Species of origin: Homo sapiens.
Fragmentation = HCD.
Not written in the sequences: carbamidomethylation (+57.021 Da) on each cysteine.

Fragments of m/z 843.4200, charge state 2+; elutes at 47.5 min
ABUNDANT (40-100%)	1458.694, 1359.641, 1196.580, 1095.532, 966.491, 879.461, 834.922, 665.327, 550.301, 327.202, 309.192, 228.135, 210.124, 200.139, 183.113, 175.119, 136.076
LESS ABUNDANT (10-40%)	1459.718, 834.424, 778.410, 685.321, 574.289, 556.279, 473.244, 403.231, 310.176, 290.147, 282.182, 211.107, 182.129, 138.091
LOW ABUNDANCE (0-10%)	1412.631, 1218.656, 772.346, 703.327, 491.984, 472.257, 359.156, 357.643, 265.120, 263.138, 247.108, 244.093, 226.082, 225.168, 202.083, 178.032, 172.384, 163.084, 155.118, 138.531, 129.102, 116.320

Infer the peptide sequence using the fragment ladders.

The precursor ion (m/z 843.4200, charge 2+) has a neutral mass of 1684.825 Da.

Series: y; read from: C-terminus; start: water plus a proton (19.018):
y1 175.119: +156.101 = R
y2 290.147: +115.028 = D
y3 403.231: +113.084 = L/I
y4 550.301: +147.070 = F
y5 665.327: +115.026 = D
y6 778.410: +113.083 = L/I
y7 879.461: +101.051 = T
y8 966.491: +87.030 = S
y9 1095.532: +129.041 = E
y10 1196.580: +101.048 = T
y11 1359.641: +163.061 = Y
The whole peptide (MH+) lies 326.19 above the last y ion, matching residues not identified by this step

Starting from a proton (1.007), the b series reads from the N-terminus:
b2 228.135: +227.128 = a gap that could be A + R, or L/I + N, or Q + V
b3 327.202: +99.067 = V

That gives <227.128>VYTESTLDFLDR; these steps do not settle the rest. L = Leu or Ile.

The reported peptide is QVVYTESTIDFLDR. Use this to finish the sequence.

QV accounts for the 227.128 gap (calc. 227.127).
Calculated mass 1684.831 Da; observed 1684.825 Da.

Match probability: 99%
Peak identities:
mz,ion
200.139,a2+
966.491,y8+
1359.641,y11+
228.135,b2+
1196.580,y10+
327.202,b3+
665.327,y5+
136.076,imm(Y)
550.301,y4+
1095.532,y9+
834.922,prec-H2O++ isotope
210.124,b2-H2O+
309.192,b3-H2O+
879.461,y7+
175.119,y1+
778.410,y6+
834.424,prec-H2O++
403.231,y3+
290.147,y2+
473.244,b4-NH3+
310.176,b3-NH3+
574.289,b5-NH3+
211.107,b2-NH3+
265.120,int YT
247.108,int YT-H2O
472.257,b4-H2O+
703.327,b6-NH3+
263.138,int VY